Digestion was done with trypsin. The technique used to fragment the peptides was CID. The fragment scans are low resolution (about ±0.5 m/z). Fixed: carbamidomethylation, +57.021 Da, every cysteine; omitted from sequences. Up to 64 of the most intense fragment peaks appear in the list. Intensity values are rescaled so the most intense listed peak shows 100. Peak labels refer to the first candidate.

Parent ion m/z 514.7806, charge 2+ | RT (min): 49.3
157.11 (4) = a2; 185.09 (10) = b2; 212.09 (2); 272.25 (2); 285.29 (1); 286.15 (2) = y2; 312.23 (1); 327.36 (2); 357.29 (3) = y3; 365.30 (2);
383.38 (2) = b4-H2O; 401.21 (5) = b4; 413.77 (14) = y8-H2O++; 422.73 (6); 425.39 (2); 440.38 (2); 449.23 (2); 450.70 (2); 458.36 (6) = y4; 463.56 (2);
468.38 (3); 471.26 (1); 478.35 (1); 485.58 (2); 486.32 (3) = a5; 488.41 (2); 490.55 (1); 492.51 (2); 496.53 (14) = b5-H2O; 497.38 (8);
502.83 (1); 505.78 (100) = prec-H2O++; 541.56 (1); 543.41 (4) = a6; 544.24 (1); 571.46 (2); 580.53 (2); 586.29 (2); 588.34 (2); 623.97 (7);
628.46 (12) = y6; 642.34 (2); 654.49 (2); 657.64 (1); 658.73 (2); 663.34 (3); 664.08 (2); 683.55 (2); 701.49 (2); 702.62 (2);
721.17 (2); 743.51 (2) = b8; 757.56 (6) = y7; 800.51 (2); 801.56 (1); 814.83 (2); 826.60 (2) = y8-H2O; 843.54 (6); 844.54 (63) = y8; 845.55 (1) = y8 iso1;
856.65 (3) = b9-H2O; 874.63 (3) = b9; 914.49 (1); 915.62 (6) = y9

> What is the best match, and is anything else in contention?
1. LASELGTAMK[Label:13C(6)15N(2)]: 0.99

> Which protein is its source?
Pyridoxal 5'-phosphate synthase subunit PdxS (pdxS, A6QEH1), residues 268 to 277.

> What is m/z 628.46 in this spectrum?
The signal at m/z 628.46 corresponds to y6, namely the last 6 residues (LGTAMK), charge 1+.

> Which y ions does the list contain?
y2, y3, y4, y6, y7, y8 and y9.

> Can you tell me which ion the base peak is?
The ion prec-H2O++ gives the peak at m/z 505.78; it corresponds to the whole peptide after loss of water.